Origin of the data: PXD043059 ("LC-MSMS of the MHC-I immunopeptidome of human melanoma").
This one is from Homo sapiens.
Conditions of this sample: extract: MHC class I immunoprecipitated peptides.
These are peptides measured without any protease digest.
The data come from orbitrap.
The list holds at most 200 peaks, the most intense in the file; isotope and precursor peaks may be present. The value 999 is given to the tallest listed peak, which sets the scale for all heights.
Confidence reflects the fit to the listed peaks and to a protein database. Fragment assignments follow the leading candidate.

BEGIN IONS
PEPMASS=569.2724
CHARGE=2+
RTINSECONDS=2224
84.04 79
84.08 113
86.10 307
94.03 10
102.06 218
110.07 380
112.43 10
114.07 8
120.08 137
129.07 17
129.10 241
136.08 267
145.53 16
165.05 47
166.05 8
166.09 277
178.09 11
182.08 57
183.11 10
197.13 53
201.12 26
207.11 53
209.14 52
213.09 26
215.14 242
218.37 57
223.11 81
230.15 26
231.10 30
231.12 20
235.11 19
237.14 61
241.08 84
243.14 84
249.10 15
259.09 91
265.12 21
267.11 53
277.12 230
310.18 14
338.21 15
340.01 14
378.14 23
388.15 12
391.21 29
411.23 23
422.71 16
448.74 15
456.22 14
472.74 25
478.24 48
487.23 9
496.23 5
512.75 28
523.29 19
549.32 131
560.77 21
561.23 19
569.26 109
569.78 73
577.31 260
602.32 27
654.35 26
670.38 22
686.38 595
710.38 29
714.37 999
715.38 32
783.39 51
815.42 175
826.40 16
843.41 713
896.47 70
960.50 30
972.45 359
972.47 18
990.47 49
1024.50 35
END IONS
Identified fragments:
- 84.04: imm E-H2O
- 102.06: imm E
- 110.07: imm H
- 120.08: imm F
- 136.08: imm Y
- 166.09: y(1)
- 207.11: a(2)
- 209.14: internal VH-CO
- 235.11: b(2)
- 237.14: internal VH
- 241.08: internal EE-H2O
- 249.10: internal HE-H2O
- 259.09: internal EE
- 267.11: internal HE
- 277.12: y(2)-H2O
- 391.21: b(3)
- 478.24: b(4)
- 549.32: a(5)
- 561.23: y(4)
- 577.31: b(5)
- 686.38: a(6)
- 714.37: b(6)
- 715.38: b(6) isotope
- 815.42: a(7)
- 826.40: b(7)-NH3
- 843.41: b(7)
- 972.45: b(8)
Peptide call: YARSVHEEF
Probability: 99%
Modified residues: none; Monoisotopic mass: 1136.5251 Da; Precursor error: +4.5 ppm; Share of listed intensity explained: 70%; Backbone bonds with an ion: 7 of 8; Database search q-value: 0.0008; From protein: 45 kDa calcium-binding protein (SDF4, Q9BRK5); Organism: Homo sapiens; Observed mass: 1136.530 Da; Residues the ladder does not order: Y1-A2
Apparently also in the isolation window: EIIEKDTKY [z=2] - y(1) 182.08, b(2) 243.14, y(2) 310.18, y(3) 411.23, y(5) 654.35, y(6) 783.39, y(7) 896.47